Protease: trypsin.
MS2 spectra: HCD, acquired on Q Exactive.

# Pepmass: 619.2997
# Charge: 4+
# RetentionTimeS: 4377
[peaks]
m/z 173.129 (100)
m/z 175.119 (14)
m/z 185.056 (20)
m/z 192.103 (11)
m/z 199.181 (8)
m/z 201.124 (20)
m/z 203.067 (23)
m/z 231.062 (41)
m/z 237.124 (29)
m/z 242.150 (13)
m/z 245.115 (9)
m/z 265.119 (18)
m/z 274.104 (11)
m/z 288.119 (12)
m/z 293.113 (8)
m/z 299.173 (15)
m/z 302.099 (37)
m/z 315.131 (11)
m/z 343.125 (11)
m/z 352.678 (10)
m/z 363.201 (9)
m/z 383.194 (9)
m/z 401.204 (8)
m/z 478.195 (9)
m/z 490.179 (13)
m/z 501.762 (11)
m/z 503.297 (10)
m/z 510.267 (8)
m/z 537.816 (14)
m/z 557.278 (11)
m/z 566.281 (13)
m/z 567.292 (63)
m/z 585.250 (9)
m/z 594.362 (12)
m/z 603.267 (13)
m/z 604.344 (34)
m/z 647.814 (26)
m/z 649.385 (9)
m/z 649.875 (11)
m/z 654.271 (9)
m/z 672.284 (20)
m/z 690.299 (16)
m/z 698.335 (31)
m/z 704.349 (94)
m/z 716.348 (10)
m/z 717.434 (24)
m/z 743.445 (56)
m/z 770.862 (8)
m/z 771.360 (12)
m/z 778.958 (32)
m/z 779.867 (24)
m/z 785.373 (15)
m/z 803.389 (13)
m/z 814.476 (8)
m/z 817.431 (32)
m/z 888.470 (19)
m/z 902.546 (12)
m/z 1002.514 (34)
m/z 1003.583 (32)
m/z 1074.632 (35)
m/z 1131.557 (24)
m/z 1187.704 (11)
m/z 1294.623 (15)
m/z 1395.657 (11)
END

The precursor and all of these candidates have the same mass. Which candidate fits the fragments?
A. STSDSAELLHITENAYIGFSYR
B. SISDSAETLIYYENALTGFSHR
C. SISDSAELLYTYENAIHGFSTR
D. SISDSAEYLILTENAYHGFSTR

C, i.e. SISDSAELLYTYENAIHGFSTR. The b and y ions that match come to 2 for A, 13 for B, 20 for C and 10 for D.

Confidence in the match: 99%
Peaks accounted for: a2 = 173.13, y1 = 175.12, internal SD-H2O = 185.06, b2 = 201.12, internal SD = 203.07, internal YT-CO = 237.12, internal YT = 265.12, internal DSA = 274.10, internal SAE = 288.12, internal YE = 293.11, internal NAI = 299.17, internal ENA = 315.13, y6²⁺ = 352.68, y3 = 363.20, internal SAEL = 401.20, internal YENA = 478.20, y9²⁺ = 501.76, y4 = 510.27, y10-H2O²⁺ = 557.28, y10²⁺ = 566.28, y5 = 567.29, y11²⁺ = 647.81, b7-H2O = 672.28, b7 = 690.30, y12²⁺ = 698.34, y6 = 704.35, y13-H2O²⁺ = 770.86, y13-NH3²⁺ = 771.36, y13²⁺ = 779.87, b8-H2O = 785.37, b8 = 803.39, y7 = 817.43, y8 = 888.47, y9 = 1002.51, y10 = 1131.56, y11 = 1294.62, y12 = 1395.66